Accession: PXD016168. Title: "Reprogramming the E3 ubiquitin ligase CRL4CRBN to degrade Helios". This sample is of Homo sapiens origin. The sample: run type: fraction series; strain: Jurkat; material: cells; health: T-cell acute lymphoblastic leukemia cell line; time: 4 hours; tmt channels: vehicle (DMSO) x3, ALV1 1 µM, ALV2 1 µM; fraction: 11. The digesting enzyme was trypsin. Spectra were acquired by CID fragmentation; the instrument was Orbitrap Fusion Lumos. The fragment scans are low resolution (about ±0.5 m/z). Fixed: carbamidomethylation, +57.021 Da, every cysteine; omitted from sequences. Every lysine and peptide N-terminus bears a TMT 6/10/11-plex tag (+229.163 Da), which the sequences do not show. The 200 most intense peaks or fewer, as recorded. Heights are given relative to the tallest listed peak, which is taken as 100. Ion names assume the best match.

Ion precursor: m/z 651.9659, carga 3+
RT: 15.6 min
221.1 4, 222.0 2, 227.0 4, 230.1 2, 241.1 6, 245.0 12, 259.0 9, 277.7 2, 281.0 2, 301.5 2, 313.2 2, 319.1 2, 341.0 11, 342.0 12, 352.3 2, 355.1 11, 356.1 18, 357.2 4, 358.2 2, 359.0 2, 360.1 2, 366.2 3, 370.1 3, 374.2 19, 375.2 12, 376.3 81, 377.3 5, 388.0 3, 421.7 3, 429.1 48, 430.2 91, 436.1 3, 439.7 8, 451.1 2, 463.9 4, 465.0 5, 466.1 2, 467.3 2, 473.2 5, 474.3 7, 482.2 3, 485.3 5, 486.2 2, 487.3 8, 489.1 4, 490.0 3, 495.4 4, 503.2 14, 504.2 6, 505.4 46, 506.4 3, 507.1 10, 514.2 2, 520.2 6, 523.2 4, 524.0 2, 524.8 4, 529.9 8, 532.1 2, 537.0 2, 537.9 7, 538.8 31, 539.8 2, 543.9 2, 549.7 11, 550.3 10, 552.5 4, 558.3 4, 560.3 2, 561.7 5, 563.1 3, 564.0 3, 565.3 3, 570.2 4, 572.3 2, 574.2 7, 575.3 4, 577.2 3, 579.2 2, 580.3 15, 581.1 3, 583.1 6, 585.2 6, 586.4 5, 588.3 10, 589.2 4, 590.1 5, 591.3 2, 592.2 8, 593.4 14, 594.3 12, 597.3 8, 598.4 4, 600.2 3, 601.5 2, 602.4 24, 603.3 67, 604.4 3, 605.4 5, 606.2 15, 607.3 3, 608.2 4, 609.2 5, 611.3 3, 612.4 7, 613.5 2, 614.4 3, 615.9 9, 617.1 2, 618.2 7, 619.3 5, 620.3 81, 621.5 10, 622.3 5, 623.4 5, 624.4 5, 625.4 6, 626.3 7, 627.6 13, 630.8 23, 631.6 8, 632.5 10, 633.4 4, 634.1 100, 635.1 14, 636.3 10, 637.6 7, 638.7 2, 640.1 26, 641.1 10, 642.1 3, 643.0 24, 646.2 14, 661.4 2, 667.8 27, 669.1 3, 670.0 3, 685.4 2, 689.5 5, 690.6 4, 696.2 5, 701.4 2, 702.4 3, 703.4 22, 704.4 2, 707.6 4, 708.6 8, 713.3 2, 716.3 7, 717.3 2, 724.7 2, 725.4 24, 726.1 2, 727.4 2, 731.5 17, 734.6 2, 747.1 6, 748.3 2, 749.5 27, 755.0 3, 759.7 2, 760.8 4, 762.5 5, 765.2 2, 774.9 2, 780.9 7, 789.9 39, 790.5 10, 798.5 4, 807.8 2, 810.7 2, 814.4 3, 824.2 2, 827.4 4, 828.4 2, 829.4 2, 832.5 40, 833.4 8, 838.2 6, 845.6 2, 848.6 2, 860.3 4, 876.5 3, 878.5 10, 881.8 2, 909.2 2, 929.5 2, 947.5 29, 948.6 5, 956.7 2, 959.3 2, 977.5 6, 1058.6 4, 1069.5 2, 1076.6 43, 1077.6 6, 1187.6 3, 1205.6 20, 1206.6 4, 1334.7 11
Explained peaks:
- y1, 376.3
- y2, 505.4
- y3, 620.3
- y4, 749.5
- y5, 878.5
- b2, 473.2
- b4, 703.4
- b5, 832.5
- b6, 947.5
- b7, 1076.6
- b7++, 538.8
- b8, 1205.6
- b8++, 603.3
- b9, 1334.7
- b9++, 667.8
- b10++, 725.4
- b11++, 789.9
- y2-H2O, 487.3
- y3-H2O, 602.4
- y4-H2O, 731.5
- b7-H2O++, 529.9
- p-H2O+++, 646.2
- y1 iso1, 377.3
- y2 iso1, 506.4
- b4 iso1, 704.4
- b5 iso1, 833.4
- b6 iso1, 948.6
- b7 iso1, 1077.6
- b8 iso1, 1206.6
Ranking: {"QDTEEDEEEDEK": "99%"}
Modifications: only the fixed ones | Chemical formula: C73[13C]8H126N16[15N]2O37 | Calculated monoisotopic mass: 1952.8740 Da | Explained intensity: 39% | Bond coverage: 9 of 11 | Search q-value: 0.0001 | Source protein: Nuclear migration protein nudC (NUDC, Q9Y266) | Location: 143-154 | Protein's organism: Homo sapiens | Neutral mass: 1952.876 Da | Order taken from the database: Q1-D2, T3-E4